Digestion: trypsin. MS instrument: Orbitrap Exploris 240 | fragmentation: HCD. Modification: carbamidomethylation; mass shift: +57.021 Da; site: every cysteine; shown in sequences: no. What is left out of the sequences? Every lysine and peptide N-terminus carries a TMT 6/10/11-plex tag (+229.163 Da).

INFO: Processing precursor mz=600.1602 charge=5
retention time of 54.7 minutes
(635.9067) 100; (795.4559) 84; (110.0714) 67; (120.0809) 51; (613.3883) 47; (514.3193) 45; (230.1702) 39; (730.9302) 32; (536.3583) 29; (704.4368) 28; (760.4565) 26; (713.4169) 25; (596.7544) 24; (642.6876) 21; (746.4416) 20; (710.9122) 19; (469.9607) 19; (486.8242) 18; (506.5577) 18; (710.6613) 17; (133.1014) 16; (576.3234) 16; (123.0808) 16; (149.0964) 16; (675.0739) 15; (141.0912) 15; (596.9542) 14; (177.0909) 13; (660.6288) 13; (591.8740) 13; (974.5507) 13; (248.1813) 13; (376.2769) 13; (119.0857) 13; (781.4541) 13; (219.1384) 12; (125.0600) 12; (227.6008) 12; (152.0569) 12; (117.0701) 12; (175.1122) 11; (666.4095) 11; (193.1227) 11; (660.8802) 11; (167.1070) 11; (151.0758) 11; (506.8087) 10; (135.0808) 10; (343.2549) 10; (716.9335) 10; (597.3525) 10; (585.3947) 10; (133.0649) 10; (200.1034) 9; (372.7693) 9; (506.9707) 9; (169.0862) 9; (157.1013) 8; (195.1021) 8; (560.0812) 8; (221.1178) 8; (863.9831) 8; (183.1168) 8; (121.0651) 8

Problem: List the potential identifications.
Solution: INGVFVDKEEHAQVVELVRK
Estimated probability: 99%
Other possibilities: none in contention

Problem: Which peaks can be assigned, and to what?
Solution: 110.0714: imm(H); 120.0809: imm(F); 200.1034: internal AQ; 230.1702: intact tag; 343.2549: b1; 372.7693: y4++; 376.2769: y1; 469.9607: y10+++; 486.8242: y6++; 514.3193: b3; 536.3583: y7++; 576.3234: b11+++; 585.3947: a4; 591.8740: y8-NH3++; 596.7544: precursor-NH3^5; 596.9542: precursor-NH3^5 M+1; 613.3883: b4; 635.9067: y9++; 642.6876: b13+++; 666.4095: b8++; 675.0739: y13+++; 704.4368: y10++; 713.4169: y14+++; 730.9302: b9++; 746.4416: y15+++; 760.4565: b5; 795.4559: b10++; 863.9831: b11++; 974.5507: b7

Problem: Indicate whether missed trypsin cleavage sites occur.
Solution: 2 left uncut: after K8 and R19.

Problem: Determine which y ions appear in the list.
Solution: y1, y4, y6, y7, y9, y10, y13, y14 and y15.